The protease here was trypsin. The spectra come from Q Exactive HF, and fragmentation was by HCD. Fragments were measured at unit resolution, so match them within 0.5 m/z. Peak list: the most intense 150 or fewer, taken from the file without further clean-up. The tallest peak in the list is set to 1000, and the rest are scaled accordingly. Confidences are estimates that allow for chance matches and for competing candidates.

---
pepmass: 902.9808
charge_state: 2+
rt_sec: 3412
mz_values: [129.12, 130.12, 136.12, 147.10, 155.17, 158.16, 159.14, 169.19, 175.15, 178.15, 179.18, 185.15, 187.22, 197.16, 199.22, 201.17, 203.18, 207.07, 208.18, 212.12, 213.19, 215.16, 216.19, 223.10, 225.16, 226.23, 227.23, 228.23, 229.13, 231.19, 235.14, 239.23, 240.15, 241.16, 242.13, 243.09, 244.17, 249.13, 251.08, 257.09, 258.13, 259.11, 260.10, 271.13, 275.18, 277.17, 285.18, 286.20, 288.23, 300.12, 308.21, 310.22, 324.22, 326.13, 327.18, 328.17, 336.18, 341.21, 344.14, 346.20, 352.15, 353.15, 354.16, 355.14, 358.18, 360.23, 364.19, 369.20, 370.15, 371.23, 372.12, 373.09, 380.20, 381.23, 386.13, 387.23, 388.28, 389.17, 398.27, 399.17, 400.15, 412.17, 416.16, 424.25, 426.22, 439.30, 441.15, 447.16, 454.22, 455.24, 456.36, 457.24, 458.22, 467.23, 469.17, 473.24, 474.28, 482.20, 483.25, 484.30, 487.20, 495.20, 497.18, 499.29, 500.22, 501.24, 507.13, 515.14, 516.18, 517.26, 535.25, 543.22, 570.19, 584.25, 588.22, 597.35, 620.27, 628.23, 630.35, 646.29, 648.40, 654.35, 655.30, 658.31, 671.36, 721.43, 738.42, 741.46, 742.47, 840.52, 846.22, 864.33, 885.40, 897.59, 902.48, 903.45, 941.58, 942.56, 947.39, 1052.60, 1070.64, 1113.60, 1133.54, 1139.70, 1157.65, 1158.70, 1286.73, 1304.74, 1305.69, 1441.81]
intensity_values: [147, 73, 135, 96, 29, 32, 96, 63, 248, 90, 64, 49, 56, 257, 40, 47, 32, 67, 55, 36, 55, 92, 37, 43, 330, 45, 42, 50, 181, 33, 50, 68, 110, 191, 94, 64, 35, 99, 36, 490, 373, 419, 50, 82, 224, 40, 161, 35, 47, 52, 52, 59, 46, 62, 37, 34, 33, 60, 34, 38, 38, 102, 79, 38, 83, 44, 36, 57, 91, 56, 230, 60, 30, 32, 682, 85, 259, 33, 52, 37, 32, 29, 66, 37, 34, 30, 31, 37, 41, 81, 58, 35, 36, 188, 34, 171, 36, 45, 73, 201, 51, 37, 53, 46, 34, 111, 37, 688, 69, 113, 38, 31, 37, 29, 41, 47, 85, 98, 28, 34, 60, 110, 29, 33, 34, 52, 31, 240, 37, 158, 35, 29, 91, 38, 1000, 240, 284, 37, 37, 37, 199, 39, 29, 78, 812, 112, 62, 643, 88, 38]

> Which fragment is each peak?
m/z 175.15: y1 +R
m/z 288.23: y2 +I
m/z 387.23: y3 +V
m/z 484.30: y4 +P
m/z 597.35: y5 +L
m/z 654.35: y6 +G
m/z 741.46: y7 +S
m/z 840.52: y8 +V
m/z 941.58: y9 +T
m/z 1070.64: y10 +E
m/z 1157.65: y11 +S
m/z 1304.74: y12 +F
m/z 1441.81: y13 +H
m/z 277.17: b2 +IY
m/z 364.19: b3 +S
m/z 501.24: b4 +H
m/z 648.40: b5 +F
m/z 864.33: b7 +SE
m/z 271.13: y2-NH3
m/z 370.15: y3-NH3
m/z 467.23: y4-NH3
m/z 1052.60: y10-H2O
m/z 1139.70: y11-H2O
m/z 1286.73: y12-H2O
m/z 259.11: b2-H2O
m/z 346.20: b3-H2O
m/z 483.25: b4-H2O
m/z 630.35: b5-H2O
m/z 947.39: b8-H2O
m/z 1133.54: b10-H2O
m/z 249.13: a2
m/z 336.18: a3
m/z 473.24: a4
m/z 620.27: a5
m/z 136.12: Imm-Y
m/z 655.30: y6 isotope
m/z 742.47: y7 isotope
m/z 942.56: y9 isotope
m/z 1158.70: y11 isotope
m/z 1305.69: y12 isotope

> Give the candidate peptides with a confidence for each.
1. IYSHFSETVSGLPVIR (99%)

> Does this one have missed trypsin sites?
There are none.